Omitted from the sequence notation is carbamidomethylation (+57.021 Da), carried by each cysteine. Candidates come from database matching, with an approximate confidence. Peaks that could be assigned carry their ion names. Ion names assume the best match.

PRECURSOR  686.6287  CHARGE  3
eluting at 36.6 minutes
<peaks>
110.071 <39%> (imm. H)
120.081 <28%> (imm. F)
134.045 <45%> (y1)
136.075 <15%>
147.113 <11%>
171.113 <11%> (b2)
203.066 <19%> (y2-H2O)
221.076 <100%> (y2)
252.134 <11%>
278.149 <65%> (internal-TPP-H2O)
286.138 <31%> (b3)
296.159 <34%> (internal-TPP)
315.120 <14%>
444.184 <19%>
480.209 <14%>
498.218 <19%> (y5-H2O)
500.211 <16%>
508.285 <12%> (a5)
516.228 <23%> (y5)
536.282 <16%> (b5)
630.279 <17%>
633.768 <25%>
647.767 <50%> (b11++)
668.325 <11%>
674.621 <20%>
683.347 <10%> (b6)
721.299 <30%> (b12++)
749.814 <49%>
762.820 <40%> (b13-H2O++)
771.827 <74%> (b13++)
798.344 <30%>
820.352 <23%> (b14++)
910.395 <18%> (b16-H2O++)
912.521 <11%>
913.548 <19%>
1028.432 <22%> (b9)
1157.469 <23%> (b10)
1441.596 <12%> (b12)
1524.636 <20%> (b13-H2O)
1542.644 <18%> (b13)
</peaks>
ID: LGDIHFDDDEHFTPPTSD, near certain
PTMs: none
Elemental formula: C90H124N22O34
Share of listed intensity explained: 74%
Cleavages seen: 12 of 17
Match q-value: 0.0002
Precursor neutral mass: 2056.864 Da
Residues the ladder does not order: L1-G2, I4-H5, P15-T16

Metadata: Conditions of this sample: run type: standard; material: synthetic tryptic peptide pool. Acquisition: HCD on Orbitrap Fusion ETD. No biological sample was used; the peptides were synthesised.